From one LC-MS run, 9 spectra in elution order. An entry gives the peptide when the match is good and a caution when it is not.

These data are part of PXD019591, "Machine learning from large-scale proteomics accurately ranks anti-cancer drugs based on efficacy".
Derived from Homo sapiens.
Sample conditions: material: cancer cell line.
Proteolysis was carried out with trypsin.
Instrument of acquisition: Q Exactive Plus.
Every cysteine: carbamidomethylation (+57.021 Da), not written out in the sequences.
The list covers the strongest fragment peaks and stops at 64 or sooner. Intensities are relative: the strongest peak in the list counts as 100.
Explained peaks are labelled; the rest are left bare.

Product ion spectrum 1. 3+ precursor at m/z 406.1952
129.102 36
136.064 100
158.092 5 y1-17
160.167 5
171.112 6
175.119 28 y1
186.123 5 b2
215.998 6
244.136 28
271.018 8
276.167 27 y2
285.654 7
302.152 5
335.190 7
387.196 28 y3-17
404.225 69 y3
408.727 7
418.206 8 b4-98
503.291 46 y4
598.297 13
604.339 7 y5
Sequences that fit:
#1 GKYS(ph)PTVQTR (prob. 95%)

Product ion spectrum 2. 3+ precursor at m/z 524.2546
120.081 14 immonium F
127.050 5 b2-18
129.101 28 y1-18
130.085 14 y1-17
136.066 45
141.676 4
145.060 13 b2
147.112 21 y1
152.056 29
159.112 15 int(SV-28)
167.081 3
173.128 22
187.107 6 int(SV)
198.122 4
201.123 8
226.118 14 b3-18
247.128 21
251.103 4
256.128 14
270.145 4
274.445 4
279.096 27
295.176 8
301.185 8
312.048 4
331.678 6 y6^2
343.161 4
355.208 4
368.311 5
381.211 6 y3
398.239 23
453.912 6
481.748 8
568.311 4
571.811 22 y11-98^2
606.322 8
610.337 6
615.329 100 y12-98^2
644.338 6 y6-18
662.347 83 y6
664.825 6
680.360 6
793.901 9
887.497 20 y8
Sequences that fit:
#1 GSVSSVS(ph)PKPPSSFK (prob. 65%)
#2 GSVSS(ph)VSPKPPSSFK (prob. 30%)
These differ only in where the modification sits.

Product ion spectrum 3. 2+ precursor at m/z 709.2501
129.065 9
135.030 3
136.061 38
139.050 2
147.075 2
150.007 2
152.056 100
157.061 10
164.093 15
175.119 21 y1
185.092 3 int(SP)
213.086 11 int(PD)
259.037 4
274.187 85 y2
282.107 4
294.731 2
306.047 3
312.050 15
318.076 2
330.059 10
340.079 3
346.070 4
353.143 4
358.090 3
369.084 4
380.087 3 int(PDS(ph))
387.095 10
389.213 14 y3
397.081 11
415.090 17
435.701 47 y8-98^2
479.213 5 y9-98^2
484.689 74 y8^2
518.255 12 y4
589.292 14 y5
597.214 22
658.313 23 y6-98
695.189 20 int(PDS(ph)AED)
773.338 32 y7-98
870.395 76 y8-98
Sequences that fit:
#1 CDSSPDS(ph)AEDVR (prob. 99%)

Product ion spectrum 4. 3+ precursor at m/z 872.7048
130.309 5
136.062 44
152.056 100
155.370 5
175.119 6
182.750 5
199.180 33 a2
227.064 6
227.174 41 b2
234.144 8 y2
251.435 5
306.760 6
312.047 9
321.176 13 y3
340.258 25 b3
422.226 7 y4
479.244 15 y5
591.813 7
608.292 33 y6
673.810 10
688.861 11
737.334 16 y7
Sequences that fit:
#1 ILLVDS(ph)PGM(ox)GNADDEQQEEGTSSK (prob. 90%)

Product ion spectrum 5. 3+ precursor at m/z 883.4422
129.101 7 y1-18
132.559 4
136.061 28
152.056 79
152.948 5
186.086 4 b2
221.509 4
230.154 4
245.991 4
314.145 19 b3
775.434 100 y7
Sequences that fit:
#1 ANQIS(ph)PSNSSLKNPQAGVPPFSSLK (prob. 40%)
#2 ANQISPS(ph)NSSLKNPQAGVPPFSSLK (prob. 5%)
#3 ANQISPSNSS(ph)LKNPQAGVPPFSSLK (prob. 5%)
#4 ANQISPSNS(ph)SLKNPQAGVPPFSSLK (prob. 5%)
#5 anything else (prob. 45%)
These differ only in where the modification sits.

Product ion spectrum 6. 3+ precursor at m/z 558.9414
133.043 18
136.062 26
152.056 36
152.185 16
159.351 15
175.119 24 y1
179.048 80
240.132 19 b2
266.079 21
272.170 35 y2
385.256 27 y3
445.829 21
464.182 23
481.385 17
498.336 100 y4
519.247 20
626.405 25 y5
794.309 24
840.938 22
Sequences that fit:
#1 (pyro)-QKT(ph)VDIDDAQILPR (prob. 90%)

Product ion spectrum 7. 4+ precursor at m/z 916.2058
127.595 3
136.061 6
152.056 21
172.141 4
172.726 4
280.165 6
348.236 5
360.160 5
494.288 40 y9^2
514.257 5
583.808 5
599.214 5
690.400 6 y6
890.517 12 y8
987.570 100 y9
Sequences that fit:
#1 TAS(ph)PLPLRPDAPVEKS(ph)PEETATQVPSLESLTLK (prob. 35%)
#2 TAS(ph)PLPLRPDAPVEKSPEETAT(ph)QVPSLESLTLK (prob. 5%)
#3 T(ph)AS(ph)PLPLRPDAPVEKSPEETATQVPSLESLTLK (prob. 5%)
#4 TAS(ph)PLPLRPDAPVEKSPEET(ph)ATQVPSLESLTLK (prob. 5%)
#5 anything else (prob. 50%)
These differ only in where the modification sits.

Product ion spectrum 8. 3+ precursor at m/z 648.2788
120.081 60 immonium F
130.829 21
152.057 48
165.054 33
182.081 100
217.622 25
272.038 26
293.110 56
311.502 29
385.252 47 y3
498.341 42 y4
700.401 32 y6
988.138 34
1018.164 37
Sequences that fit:
#1 WS(ph)GNEPTDEFSDLPLR (prob. 35%)
#2 WSGNEPT(ph)DEFSDLPLR (prob. 20%)
#3 anything else (prob. 45%)
These differ only in where the modification sits.

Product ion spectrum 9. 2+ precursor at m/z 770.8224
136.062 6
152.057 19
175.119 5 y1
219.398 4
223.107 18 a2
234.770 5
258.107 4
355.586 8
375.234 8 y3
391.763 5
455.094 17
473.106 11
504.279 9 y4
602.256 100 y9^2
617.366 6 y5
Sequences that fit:
#1 SYSPY(ph)DMLESIR (prob. 70%)
#2 SYS(ph)PYDMLESIR (prob. 15%)
#3 anything else (prob. 15%)
These differ only in where the modification sits.